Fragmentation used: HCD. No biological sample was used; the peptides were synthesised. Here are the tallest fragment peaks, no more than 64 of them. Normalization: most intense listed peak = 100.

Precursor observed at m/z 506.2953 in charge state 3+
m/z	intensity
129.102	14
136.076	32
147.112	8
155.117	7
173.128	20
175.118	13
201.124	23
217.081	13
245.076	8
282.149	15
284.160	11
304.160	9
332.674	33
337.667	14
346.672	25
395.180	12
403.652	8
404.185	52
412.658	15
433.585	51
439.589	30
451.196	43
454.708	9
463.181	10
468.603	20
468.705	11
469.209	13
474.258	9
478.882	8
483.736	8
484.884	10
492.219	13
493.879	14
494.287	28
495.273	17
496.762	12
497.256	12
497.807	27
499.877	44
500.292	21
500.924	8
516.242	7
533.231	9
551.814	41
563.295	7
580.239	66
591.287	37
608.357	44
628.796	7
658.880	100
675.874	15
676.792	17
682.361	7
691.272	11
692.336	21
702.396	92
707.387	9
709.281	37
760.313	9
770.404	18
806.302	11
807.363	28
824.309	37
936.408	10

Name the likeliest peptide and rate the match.
LSTLIQHQKVHGR (very strong, 99%)

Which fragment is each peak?
175.118 [y1+ +R]; 495.273 [y8++]; 551.814 [y9++ +I]; 608.357 [y10++ +L]; 658.880 [y11++ +T]; 439.589 [y11+++]; 702.396 [y12++ +S]; 468.603 [y12+++]; 201.124 [b2+ +LS]; 707.387 [y6-NH3+]; 284.160 [b3-H2O+]; 173.128 [a2+]; 500.292 [precursor-H2O+++]